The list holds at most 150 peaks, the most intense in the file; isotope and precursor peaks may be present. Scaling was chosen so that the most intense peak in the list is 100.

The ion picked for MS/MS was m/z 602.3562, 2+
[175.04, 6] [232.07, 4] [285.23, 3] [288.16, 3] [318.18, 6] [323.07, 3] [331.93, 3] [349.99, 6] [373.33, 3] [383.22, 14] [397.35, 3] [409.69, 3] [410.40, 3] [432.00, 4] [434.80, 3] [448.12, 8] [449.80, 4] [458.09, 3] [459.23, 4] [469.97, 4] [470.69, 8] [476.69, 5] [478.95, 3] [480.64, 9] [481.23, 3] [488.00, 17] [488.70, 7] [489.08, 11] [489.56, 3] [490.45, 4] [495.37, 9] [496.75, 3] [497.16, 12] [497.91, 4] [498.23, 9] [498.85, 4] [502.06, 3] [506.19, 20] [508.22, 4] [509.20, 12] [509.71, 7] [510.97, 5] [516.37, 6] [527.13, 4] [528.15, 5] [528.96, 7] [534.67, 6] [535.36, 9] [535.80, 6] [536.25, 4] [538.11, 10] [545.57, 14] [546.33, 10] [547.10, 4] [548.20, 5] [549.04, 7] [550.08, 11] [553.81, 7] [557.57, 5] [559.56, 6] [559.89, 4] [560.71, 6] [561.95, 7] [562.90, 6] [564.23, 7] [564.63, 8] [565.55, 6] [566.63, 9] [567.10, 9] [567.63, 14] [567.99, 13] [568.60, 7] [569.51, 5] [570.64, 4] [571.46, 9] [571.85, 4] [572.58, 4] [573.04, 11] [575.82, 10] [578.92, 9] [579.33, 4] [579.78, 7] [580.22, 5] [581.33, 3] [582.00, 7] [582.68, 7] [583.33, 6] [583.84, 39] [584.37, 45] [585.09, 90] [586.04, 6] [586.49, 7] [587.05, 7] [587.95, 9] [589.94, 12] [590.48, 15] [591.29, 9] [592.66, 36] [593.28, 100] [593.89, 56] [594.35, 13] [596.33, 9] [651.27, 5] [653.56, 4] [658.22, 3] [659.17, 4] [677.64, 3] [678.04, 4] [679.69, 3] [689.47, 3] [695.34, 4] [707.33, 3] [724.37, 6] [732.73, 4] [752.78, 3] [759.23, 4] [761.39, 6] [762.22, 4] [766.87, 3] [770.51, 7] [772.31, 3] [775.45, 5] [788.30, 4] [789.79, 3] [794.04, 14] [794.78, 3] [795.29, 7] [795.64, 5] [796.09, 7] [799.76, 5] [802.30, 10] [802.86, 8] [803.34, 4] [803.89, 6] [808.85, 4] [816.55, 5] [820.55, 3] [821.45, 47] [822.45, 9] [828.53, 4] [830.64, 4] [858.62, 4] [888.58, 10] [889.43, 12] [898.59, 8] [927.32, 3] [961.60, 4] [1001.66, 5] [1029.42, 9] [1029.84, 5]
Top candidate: LIRPAYIAMR
Confidence: strong, 95%
Modified residues: none; Formula: C55H94N16O12S; Theoretical neutral mass: 1202.6958 Da; Intensity explained: 15%; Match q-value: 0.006; Measured neutral mass: 1202.698 Da
Peaks accounted for: 175.04 y1, 383.22 b3, 593.28 p-H2O^2+, 724.37 y6, 821.45 y7, 822.45 y7 isotope, 898.59 b8, 1029.42 b9

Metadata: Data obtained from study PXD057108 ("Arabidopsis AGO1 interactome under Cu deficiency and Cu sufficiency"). Sample species: Arabidopsis thaliana. Experimental condition: strain: Col-0; material: seedlings; time: 12 days growth; extract: Strep-Tactin affinity purification of TST-AGO1 complexes. Enzyme used for proteolysis: trypsin. Fragmentation: CID; instrument: Orbitrap Fusion. The fragment scans are low resolution (about ±0.5 m/z).